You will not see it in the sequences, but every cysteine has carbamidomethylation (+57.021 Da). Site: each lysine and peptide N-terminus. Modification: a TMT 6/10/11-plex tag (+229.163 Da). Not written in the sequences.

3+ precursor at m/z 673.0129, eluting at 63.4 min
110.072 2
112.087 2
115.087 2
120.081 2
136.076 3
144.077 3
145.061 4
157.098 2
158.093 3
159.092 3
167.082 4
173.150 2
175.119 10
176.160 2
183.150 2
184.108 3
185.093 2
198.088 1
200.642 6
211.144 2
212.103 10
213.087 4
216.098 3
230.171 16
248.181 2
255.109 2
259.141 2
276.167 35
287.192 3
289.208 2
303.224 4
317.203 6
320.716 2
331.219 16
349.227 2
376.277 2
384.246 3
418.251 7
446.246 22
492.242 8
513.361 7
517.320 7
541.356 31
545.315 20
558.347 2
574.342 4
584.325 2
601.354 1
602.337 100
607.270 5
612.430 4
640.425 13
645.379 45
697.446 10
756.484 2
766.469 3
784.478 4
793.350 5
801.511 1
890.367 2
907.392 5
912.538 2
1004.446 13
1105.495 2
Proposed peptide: TPLVGSQTPNWDTDTR [99%]
Molecular formula: C84[13C]4H138N23[15N]O30; Monoisotopic mass: 2016.0115 Da; Intensity explained: 41%; Protein: Transcription elongation factor SPT5 (Spt5, Q9V460); Residues: 825-840; Protein's organism: Drosophila melanogaster
Ions assigned:
175.119 → y1
276.167 → y2
492.242 → y4
607.270 → y5
793.350 → y6
907.392 → y7
1004.446 → y8
1105.495 → y9
331.219 → b1
541.356 → b3
640.425 → b4
697.446 → b5
784.478 → b6
912.538 → b7
158.093 → y1-NH3
259.141 → y2-NH3
890.367 → y7-NH3
766.469 → b6-H2O
303.224 → a1
513.361 → a3
612.430 → a4
756.484 → a6
112.087 → Imm-R-NH3
159.092 → Imm-W
230.171 → intact tag

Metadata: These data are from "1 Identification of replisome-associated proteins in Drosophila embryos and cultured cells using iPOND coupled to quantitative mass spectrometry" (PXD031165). Organism of origin: Drosophila melanogaster. The sample: extract: iPOND streptavidin pull-down of EdU-labelled nascent chromatin; multiplexed conditions: EdU pulse and thymidine chase replicates. The digest was prepared with trypsin. Fragmentation by HCD.